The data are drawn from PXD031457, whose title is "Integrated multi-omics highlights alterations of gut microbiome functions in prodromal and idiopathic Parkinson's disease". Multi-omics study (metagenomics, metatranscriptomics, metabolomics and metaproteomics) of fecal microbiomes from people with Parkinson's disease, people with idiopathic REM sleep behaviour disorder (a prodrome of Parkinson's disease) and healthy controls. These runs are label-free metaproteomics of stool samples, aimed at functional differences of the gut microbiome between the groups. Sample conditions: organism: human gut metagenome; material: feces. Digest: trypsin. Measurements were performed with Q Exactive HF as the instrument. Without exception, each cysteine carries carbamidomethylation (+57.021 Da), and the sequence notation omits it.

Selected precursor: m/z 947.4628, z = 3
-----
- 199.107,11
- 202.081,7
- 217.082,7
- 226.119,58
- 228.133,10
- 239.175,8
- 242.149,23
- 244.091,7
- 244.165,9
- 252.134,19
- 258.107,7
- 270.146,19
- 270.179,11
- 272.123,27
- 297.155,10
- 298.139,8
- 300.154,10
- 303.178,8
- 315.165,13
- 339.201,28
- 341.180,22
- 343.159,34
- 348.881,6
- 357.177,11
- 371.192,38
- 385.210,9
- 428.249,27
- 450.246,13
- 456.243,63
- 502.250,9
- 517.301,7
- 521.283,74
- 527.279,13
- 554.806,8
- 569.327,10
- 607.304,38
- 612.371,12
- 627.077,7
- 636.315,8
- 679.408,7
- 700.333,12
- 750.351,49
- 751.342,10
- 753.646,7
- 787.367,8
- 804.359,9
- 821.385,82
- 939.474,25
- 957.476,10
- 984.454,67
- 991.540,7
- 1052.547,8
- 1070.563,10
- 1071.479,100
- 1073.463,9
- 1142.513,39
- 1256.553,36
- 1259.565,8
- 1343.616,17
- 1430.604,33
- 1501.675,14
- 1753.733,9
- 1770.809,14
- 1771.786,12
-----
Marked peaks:
303.178 y2 +QR
450.246 y3 +F
521.283 y4 +A
636.315 y5 +D
750.351 y6 +N
821.385 y7 +A
984.454 y8 +Y
1071.479 y9 +S
1142.513 y10 +A
1256.553 y11 +N
1343.616 y12 +S
1430.604 y13 +S
1501.675 y14 +A
751.342 y14++
1770.809 y17 +PTA
300.154 b3 +IAD
357.177 b4 +G
456.243 b5 +V
569.327 b6 +I
957.476 b10
1070.563 b11 +L
804.359 y7-NH3
1753.733 y17-NH3
939.474 b10-H2O
1052.547 b11-H2O
428.249 a5
199.107 internal PT
202.081 internal SN
217.082 internal SE
244.091 internal ADG
252.134 internal PTA-H2O
270.146 internal PTA
270.179 internal GVI
272.123 internal DGV
341.180 internal PTAA
343.159 internal ADGV
385.210 internal DGVI
1771.786 y17 isotope
Top candidate: IADGVIATSELPTAASSNASYANDAFQR (0.99)
Modifications: none; Precursor mass error: +1.5 ppm; Intensity explained: 72%; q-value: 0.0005; Measured neutral mass: 2839.367 Da